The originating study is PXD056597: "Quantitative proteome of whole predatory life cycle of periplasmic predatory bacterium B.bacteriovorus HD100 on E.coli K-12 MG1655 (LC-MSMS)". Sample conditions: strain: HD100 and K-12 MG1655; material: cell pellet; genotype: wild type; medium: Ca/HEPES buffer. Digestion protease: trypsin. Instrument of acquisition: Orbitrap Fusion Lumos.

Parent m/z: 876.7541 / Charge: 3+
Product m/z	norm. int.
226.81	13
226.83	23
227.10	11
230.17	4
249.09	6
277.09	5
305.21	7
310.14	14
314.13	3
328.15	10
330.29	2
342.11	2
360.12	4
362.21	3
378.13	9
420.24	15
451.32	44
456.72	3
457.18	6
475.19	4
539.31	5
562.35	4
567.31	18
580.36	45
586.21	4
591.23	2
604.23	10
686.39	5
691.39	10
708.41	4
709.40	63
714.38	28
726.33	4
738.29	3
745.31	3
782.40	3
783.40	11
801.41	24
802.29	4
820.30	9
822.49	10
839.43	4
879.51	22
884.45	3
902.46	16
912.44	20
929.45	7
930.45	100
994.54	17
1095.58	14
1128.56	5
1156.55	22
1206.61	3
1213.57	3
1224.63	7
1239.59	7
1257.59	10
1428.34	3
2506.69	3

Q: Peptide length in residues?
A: Residue count: 17.

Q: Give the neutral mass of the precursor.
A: 2627.240 Da, obtained as 3 × (m/z − 1.00728).

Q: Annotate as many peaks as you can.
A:
| m/z | ion |
|---|---|
| 930.45 | b5 |
| 709.40 | y3 |
| 580.36 | y2 |
| 451.32 | y1 |
| 714.38 | b3 |
| 801.41 | b4 |
| 1156.55 | b7 |
| 879.51 | y5 |
| 912.44 | b5-H2O |
| 567.31 | b2 |
| 994.54 | y6 |
| 902.46 | a5 |
| 420.24 | b1 |
| 310.14 | int(PET-H2O) |
| 1095.58 | y7 |
| 783.40 | b4-H2O |
| 227.10 | int(EP) |
| 822.49 | y4 |
| 328.15 | int(PET) |
| 691.39 | y3-H2O |
| 604.23 | int(PETM[+15.9949]E) |
| 1257.59 | b8 |
| 378.13 | int(ETM[+15.9949]) |
| 1239.59 | b8-H2O |
| 305.21 | whole tag |
| 1224.63 | y8 |
| 249.09 | int(TM[+15.9949]) |
| 539.31 | a2 |
| 277.09 | int(M[+15.9949]E) |
| 1128.56 | a7 |
| 686.39 | a3 |
| 360.12 | int(ETM[+15.9949]-H2O) |
| 562.35 | y2-H2O |
| 475.19 | int(PETM[+15.9949]) |
| 314.13 | int(SEP) |
| 1206.61 | y8-H2O |

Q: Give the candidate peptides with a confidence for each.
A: [+304.2071]-DFFSEPETM[+15.9949]ETDGLEEK[+304.2071] (0.99)